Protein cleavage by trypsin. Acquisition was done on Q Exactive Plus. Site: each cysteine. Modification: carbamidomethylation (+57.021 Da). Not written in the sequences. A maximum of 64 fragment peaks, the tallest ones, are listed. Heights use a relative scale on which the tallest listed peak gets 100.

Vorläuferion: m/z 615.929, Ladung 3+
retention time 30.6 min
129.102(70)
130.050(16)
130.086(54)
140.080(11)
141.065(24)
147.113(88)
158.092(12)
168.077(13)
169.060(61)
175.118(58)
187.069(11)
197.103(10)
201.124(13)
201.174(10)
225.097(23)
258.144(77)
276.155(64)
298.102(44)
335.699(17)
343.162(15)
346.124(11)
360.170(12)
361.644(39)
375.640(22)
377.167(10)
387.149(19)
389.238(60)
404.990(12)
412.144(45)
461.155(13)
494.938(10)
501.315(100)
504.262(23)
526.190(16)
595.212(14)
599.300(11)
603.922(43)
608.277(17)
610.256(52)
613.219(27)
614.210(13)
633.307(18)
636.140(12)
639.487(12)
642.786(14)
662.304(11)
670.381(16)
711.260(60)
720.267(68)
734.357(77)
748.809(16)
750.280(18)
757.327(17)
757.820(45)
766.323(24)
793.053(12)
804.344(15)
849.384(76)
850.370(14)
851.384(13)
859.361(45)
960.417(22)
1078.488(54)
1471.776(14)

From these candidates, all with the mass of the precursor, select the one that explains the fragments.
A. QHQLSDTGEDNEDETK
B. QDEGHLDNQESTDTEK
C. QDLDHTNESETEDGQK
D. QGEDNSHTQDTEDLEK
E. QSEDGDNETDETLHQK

Pick D, QGEDNSHTQDTEDLEK. Tally of matched b and y ions: 2 for A, 3 for B, 2 for C, 11 for D and 2 for E.

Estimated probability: 0.99
Fragment annotation: y1-H2O 129.102; y1-NH3 130.086; y1 147.113; a2 158.092; b2-H2O 168.077; b2-NH3 169.060; int GE 187.069; int SH-CO 197.103; int SH 225.097; y2-H2O 258.144; y2 276.155; b3-NH3 298.102; int DTE 346.124; b7-H2O^2 375.640; y3 389.238; b4-H2O 412.144; int DTED 461.155; y4 504.262; b5-H2O 526.190; y10^2 608.277; parent-NH3^3 610.256; b6-H2O 613.219; b6-NH3 614.210; y5 633.307; y11-H2O^2 642.786; b13-H2O^2 720.267; y6 734.357; b7-H2O 750.280; y13-H2O^2 757.327; y13-NH3^2 757.820; y13^2 766.323; y7 849.384; y15^2 859.361; y8-NH3 960.417; y9 1078.488